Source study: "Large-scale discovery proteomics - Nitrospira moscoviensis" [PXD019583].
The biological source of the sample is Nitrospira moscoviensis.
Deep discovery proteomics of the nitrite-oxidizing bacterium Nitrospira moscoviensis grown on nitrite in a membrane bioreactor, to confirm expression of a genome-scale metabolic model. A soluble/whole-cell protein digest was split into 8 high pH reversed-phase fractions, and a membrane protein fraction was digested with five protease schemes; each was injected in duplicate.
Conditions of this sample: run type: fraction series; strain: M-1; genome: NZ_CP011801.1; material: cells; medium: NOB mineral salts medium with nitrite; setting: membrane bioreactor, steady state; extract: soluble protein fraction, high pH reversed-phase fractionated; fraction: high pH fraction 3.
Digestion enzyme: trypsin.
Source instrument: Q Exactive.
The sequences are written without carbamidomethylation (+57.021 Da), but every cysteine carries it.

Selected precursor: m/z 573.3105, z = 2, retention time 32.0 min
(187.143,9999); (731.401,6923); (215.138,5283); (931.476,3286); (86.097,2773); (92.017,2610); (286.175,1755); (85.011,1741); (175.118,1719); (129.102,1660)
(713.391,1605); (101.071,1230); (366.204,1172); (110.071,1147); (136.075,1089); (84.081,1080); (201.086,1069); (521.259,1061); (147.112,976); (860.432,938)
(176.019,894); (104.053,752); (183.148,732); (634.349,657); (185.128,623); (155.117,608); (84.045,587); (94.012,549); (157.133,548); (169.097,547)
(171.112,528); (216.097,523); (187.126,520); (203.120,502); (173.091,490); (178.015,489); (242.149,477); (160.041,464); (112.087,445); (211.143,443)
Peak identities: [(175.12, "y1 +R"), (521.26, "y5"), (634.35, "y6 +L"), (731.40, "y7 +P"), (366.20, "y7++"), (931.48, "y9 +AE"), (215.14, "b2 +TL"), (286.18, "b3 +A"), (713.39, "y7-H2O"), (187.14, "a2"), (157.13, "LA-CO internal"), (173.09, "AE-CO internal"), (183.15, "PL-CO internal"), (185.13, "LA internal"), (201.09, "AE internal"), (211.14, "PL internal"), (84.05, "imm. E-H2O"), (86.10, "imm. L/I"), (112.09, "imm. R-NH3")]
Peptide matches:
#1 TLAEPLSTGTR (99%)
Elemental formula: C48H84N14O18
Mass error: -2.1 ppm
Matched intensity: 68%
Bond coverage: 6 of 10
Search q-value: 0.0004
Protein match: MPN domain-containing protein (NITMOv2_2056, A0A0K2GC03)
Position in protein: 99-109
Organism: Nitrospira moscoviensis
Observed mass: 1144.606 Da
Order not fixed by the main ion series: T1-L2, S7-T10